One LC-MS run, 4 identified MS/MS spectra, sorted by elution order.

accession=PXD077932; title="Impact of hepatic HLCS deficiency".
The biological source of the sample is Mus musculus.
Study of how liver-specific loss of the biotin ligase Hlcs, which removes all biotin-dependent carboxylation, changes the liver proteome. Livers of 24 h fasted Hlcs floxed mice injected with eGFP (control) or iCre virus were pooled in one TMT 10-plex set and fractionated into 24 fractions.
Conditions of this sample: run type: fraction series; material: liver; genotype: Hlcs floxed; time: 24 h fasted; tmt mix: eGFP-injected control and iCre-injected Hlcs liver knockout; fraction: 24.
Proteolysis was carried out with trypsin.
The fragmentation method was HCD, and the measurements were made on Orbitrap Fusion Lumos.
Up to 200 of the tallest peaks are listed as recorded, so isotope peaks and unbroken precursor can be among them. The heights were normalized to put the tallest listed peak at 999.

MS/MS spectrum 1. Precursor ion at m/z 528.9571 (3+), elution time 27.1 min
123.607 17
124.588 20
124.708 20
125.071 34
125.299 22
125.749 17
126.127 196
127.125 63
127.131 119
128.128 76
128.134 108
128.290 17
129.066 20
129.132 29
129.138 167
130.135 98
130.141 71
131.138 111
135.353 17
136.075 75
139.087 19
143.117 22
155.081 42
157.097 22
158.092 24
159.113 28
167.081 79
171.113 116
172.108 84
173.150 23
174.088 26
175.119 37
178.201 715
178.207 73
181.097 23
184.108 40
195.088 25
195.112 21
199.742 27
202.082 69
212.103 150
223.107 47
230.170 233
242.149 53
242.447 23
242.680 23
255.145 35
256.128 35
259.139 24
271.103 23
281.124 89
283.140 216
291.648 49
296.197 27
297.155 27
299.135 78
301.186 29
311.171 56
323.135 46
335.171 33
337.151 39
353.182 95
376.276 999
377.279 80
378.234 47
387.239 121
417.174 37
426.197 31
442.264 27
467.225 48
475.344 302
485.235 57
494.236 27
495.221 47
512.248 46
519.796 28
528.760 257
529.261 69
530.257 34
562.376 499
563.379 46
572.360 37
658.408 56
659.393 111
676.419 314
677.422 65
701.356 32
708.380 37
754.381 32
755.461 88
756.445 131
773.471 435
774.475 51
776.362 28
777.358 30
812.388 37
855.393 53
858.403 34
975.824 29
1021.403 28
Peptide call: LGASNSPGQPNSVK(tmt) (99%)
Elemental formula: C64[13C]4H114N19[15N]O23; Share of listed intensity explained: 67%; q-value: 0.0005
Ions assigned: reporter ion (126.127); reporter ion (127.125); reporter ion (127.131); reporter ion (128.128); reporter ion (128.134); internal-GA (129.066); reporter ion (129.132); reporter ion (129.138); reporter ion (130.135); reporter ion (130.141); reporter ion (131.138); a2 (143.117); internal-PG (155.081); b2 (171.113); internal-SN-CO (174.088); internal-PN-CO (184.108); internal-SN (202.082); internal-PN (212.103); whole tag (230.170); b3 (242.149); internal-NSP-H2O (281.124); internal-PGQ (283.140); internal-NSP (299.135); b4-H2O (311.171); y1 (376.276); y1 iso1 (377.279); y5-H2O++ (378.234); y5++ (387.239); b5-NH3 (426.197); y6-H2O++ (442.264); y2 (475.344); internal-PGQPN (494.236); b6-H2O (512.248); y8-NH3++ (519.796); y3 (562.376); y3 iso1 (563.379); y4-H2O (658.408); y4-NH3 (659.393); y4 (676.419); y4 iso1 (677.422); y5-H2O (755.461); y5-NH3 (756.445); y5 (773.471); y5 iso1 (774.475); b9 (812.388)

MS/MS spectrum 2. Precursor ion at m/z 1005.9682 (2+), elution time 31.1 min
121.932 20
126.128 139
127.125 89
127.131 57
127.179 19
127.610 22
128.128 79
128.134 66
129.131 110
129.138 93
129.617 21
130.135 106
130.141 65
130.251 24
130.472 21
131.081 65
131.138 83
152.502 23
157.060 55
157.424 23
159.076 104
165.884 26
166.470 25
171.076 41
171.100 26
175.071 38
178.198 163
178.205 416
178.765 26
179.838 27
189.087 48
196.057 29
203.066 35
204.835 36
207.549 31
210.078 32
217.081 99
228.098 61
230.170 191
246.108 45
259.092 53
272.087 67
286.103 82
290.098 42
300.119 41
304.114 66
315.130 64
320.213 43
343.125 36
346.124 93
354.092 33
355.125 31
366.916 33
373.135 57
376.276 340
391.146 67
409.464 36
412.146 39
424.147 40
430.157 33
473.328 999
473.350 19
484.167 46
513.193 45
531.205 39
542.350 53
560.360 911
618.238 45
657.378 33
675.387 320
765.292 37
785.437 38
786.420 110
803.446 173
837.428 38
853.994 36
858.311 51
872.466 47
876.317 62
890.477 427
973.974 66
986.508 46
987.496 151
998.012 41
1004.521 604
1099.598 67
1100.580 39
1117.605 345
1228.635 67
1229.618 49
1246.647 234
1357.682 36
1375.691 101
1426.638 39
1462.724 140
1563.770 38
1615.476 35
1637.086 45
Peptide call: SASSDTSEELNSQDSPK(tmt) (99%)
Elemental formula: C77[13C]4H132N21[15N]O37; Share of listed intensity explained: 74%; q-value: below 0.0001
Ions assigned: reporter ion (126.128); reporter ion (127.125); reporter ion (127.131); reporter ion (128.128); reporter ion (128.134); reporter ion (129.131); reporter ion (129.138); reporter ion (130.135); reporter ion (130.141); reporter ion (131.138); internal-SS-H2O (157.060); b2 (159.076); internal-TS-H2O (171.076); internal-SS (175.071); internal-TS (189.087); internal-SD (203.066); internal-DT (217.081); b3-H2O (228.098); whole tag (230.170); b3 (246.108); internal-EE (259.092); internal-SSD-H2O (272.087); internal-SDT-H2O (286.103); internal-SSD (290.098); internal-DSP (300.119); internal-SDT (304.114); b4-H2O (315.130); internal-SEE (346.124); y1 (376.276); internal-SSDT (391.146); b5-H2O (430.157); y2 (473.328); b6-H2O (531.205); y3-H2O (542.350); y3 (560.360); b7-H2O (618.238); y4-H2O (657.378); y4 (675.387); b8 (765.292); y5-H2O (785.437); y5-NH3 (786.420); y5 (803.446); y6-H2O (872.466); b9-H2O (876.317); y6 (890.477); y7-H2O (986.508); y7-NH3 (987.496); y8-H2O (1099.598); y8-NH3 (1100.580); y8 (1117.605); y9-H2O (1228.635); y9-NH3 (1229.618); y9 (1246.647); y10-H2O (1357.682); y10 (1375.691); y11 (1462.724); y12 (1563.770)

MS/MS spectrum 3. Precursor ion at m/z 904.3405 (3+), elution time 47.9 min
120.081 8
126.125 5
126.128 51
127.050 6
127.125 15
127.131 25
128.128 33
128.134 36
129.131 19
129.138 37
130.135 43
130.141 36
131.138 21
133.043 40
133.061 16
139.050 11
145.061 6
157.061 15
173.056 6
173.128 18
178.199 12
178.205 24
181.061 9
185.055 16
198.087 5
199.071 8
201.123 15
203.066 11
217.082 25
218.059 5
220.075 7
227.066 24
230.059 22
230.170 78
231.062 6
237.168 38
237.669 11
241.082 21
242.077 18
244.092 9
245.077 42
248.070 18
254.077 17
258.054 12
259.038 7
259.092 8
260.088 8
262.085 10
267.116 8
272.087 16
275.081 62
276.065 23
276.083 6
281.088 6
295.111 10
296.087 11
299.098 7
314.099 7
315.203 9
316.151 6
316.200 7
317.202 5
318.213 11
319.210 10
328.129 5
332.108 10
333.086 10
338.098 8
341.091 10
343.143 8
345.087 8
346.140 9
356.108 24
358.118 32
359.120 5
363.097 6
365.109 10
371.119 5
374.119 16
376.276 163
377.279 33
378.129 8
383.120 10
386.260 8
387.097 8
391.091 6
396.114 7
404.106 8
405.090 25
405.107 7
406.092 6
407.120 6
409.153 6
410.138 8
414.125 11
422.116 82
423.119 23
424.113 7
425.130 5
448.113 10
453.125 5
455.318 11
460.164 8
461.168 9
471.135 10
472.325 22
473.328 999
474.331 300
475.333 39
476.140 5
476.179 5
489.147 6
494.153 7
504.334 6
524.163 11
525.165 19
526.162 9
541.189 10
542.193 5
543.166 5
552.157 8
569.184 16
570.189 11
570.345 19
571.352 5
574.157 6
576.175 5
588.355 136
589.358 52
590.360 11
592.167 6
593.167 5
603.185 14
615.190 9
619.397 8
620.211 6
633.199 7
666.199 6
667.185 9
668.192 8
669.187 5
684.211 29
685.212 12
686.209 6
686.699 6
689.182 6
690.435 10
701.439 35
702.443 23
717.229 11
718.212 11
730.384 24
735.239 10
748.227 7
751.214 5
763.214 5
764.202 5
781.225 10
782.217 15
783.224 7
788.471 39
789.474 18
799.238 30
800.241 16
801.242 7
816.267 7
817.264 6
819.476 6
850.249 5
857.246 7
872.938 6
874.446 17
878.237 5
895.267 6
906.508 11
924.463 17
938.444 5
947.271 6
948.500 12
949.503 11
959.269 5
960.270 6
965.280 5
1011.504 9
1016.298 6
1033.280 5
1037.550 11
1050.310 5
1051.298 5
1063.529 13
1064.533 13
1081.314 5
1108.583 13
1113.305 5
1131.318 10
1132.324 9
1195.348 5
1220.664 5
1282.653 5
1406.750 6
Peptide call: C(cam)NM(ox)FDDC(cam)GDGSDEEDC(cam)SIDPK(tmt) (99%)
Elemental formula: C102[13C]4H160N27[15N]O47S4; Share of listed intensity explained: 82%; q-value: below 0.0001
Ions assigned: immonium F (120.081); reporter ion (126.125); reporter ion (126.128); internal-GS-H2O (127.050); reporter ion (127.125); reporter ion (127.131); reporter ion (128.128); reporter ion (128.134); reporter ion (129.131); reporter ion (129.138); reporter ion (130.135); reporter ion (130.141); reporter ion (131.138); a1 (133.043); internal-GS (145.061); internal-GD (173.056); internal-SI-CO (173.128); internal-SD-H2O (185.055); internal-SI (201.123); internal-SD (203.066); internal-DE-CO (217.082); internal-C(cam)G (218.059); internal-C(cam)S-CO (220.075); internal-DE-H2O (227.066); internal-C(cam)S-H2O (230.059); whole tag (230.170); internal-DD (231.062); y2++ (237.168); y2++ iso1 (237.669); internal-EE-H2O (241.082); internal-DGS-H2O (242.077); internal-DE (245.077); internal-C(cam)S (248.070); b2-NH3 (258.054); internal-EE (259.092); internal-DGS (260.088); internal-NM(ox) (262.085); internal-M(ox)F-CO (267.116); b2 (275.081); internal-DC(cam) (276.065); b2 iso1 (276.083); internal-M(ox)F (295.111); internal-SDE-H2O (314.099); internal-SID (316.151); internal-SDE (332.108); internal-DC(cam)G (333.086); internal-DC(cam)S-H2O (345.087); internal-DEE-H2O (356.108); b3-CH4SO (358.118); b3-CH4SO iso1 (359.120); internal-DC(cam)S (363.097); internal-DEE (374.119); y1 (376.276); y1 iso1 (377.279); internal-FDD (378.129); internal-EDC(cam)-H2O (387.097); internal-DDC(cam) (391.091); b3-H2O (404.106); b3-NH3 (405.090); internal-EDC(cam) (405.107); b3-NH3 iso1 (406.092); internal-NM(ox)F (409.153); internal-M(ox)FD (410.138); b3 (422.116); b3 iso1 (423.119); internal-DDC(cam)G (448.113); y2-H2O (455.318); y2 (473.328); y2 iso1 (474.331); y2 iso2 (475.333); internal-DC(cam)SI (476.179); internal-DEED (489.147); internal-M(ox)FDD (525.165); a4 (541.189); a4 iso1 (542.193); b4-NH3 (552.157); b4 (569.184); b4 iso1 (570.189); y3-H2O (570.345); y3-H2O iso1 (571.352); y3 (588.355); y3 iso1 (589.358); y3 iso2 (590.360); b5-CH4SO (620.211); b5-H2O (666.199); b5-NH3 (667.185); b5-NH3 iso1 (668.192); b5 (684.211); b5 iso1 (685.212); y4 (701.439); y4 iso1 (702.443); b6-CH4SO (735.239); b6-H2O (781.225); b6-NH3 (782.217); b6-NH3 iso1 (783.224); y5 (788.471); y5 iso1 (789.474); b6 (799.238); b6 iso1 (800.241); b6 iso2 (801.242); b7-CH4SO (895.267); y6 (948.500); y6 iso1 (949.503); b7 (959.269); b8 (1016.298); y7 (1063.529); y7 iso1 (1064.533); b9-H2O (1113.305); b9 (1131.318); b9 iso1 (1132.324)

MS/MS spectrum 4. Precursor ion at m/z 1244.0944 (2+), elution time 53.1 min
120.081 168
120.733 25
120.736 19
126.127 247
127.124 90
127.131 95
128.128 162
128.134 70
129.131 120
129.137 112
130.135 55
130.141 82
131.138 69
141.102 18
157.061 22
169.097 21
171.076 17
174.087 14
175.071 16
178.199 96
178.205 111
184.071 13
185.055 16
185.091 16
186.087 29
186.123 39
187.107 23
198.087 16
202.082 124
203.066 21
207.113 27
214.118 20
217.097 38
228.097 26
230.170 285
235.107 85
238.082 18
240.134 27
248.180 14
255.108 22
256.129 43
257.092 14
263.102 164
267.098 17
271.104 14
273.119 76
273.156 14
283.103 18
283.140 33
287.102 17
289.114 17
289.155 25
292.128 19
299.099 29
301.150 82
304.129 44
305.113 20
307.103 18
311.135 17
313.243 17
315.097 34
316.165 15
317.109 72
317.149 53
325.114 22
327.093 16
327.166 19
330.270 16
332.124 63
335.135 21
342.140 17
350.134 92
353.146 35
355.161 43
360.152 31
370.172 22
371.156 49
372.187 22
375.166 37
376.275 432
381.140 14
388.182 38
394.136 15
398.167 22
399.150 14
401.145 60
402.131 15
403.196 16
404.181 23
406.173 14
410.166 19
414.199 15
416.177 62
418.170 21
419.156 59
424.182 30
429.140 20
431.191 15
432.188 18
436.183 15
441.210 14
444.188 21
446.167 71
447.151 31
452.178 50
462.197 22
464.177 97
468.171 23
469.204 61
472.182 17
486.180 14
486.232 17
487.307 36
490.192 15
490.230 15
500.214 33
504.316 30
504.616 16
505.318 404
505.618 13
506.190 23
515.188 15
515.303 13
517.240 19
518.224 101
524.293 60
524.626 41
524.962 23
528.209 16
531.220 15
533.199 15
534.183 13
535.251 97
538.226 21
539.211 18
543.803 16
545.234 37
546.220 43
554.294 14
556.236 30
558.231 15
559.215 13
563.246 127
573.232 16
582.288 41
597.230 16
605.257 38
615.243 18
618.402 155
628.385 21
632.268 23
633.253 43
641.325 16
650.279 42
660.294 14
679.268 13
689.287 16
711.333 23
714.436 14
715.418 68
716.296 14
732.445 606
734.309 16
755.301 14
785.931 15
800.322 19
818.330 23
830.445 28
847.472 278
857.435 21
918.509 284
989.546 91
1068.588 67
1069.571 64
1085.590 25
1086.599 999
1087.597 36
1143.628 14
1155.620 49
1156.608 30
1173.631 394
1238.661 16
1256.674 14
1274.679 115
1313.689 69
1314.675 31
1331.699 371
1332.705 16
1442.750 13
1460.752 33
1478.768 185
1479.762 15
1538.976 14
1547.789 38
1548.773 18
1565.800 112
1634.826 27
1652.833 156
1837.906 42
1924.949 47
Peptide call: FDSNVSGQSSFGTSPAADNIEK(tmt) (99%)
Elemental formula: C103[13C]4H164N27[15N]O40; Share of listed intensity explained: 78%; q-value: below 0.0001
Ions assigned: immonium F (120.081); reporter ion (126.127); reporter ion (127.124); reporter ion (127.131); reporter ion (128.128); reporter ion (128.134); reporter ion (129.131); reporter ion (129.137); reporter ion (130.135); reporter ion (130.141); reporter ion (131.138); internal-PA-CO (141.102); internal-SS-H2O (157.061); internal-PA (169.097); internal-SN-CO (174.087); internal-SS (175.071); internal-SN-H2O (184.071); internal-DS-H2O (185.055); internal-SP (185.091); internal-GQ (186.087); internal-NV-CO (186.123); internal-VS (187.107); internal-SN (202.082); internal-DS (203.066); internal-NV (214.118); whole tag (230.170); a2 (235.107); internal-PAA (240.134); internal-SGQ-H2O (255.108); internal-SPA (256.129); b2 (263.102); internal-SGQ (273.119); internal-SNV-H2O (283.140); internal-SFG (292.128); internal-DSN-H2O (299.099); internal-SNV (301.150); internal-DSN (317.109); internal-SPAA (327.166); b3-H2O (332.124); b3 (350.134); internal-PAAD (355.161); internal-SGQS (360.152); internal-VSGQ (372.187); y1 (376.275); internal-SNVS (388.182); internal-ADNI (414.199); internal-DSNV (416.177); a4 (436.183); b4-H2O (446.167); b4-NH3 (447.151); b4 (464.177); internal-PAADN (469.204); y2-H2O (487.307); y2 (505.318); a5 (535.251); b5-H2O (545.234); b5-NH3 (546.220); b5 (563.246); internal-PAADNI (582.288); y3 (618.402); b6-H2O (632.268); b6-NH3 (633.253); b6 (650.279); b7-H2O (689.287); y4-H2O (714.436); y4-NH3 (715.418); y4 (732.445); b8-NH3 (818.330); y5-NH3 (830.445); y5 (847.472); y6 (918.509); y7 (989.546); y8-H2O (1068.588); y8-NH3 (1069.571); y8 (1086.599); y8 iso1 (1087.597); y9-H2O (1155.620); y9-NH3 (1156.608); y9 (1173.631); y10-H2O (1256.674); y10 (1274.679); y11-H2O (1313.689); y11-NH3 (1314.675); y11 (1331.699); y11 iso1 (1332.705); y12-H2O (1460.752); y12 (1478.768); y12 iso1 (1479.762); y13-H2O (1547.789); y13-NH3 (1548.773); y13 (1565.800); y14-H2O (1634.826); y14 (1652.833); y16 (1837.906); y17 (1924.949)